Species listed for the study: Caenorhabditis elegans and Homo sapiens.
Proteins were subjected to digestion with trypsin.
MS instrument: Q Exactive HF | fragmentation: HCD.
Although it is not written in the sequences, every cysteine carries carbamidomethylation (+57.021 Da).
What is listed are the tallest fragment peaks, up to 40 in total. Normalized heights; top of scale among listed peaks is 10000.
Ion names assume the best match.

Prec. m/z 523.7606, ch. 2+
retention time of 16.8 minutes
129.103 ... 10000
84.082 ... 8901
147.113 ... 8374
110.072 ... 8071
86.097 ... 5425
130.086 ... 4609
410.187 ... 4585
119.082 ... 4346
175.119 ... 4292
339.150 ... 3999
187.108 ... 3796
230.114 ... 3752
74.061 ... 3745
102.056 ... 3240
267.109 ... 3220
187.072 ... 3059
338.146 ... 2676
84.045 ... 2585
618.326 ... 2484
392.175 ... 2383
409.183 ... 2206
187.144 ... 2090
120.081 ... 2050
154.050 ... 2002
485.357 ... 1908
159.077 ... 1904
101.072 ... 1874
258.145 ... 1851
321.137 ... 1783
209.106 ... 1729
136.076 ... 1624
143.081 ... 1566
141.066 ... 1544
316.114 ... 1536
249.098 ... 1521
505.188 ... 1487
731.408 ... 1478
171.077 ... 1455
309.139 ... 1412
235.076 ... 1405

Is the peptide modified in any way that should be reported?
The answer is no.

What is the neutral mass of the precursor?
First m/z − 1.00728, then × 2: 1045.507 Da.

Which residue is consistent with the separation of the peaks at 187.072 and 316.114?
The spacing of 129.042 matches glutamate (E), whose residue mass is 129.043.

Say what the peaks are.
84.05 [Imm-E-H2O], 84.08 [Imm-K-NH3], 86.10 [Imm-L/I], 102.06 [Imm-E], 159.08 [a2], 175.12 [y1], 187.07 [b2], 316.11 [b3], 618.33 [y5], 731.41 [y6]

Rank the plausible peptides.
ADELEDAKR
Assignment confidence: fairly high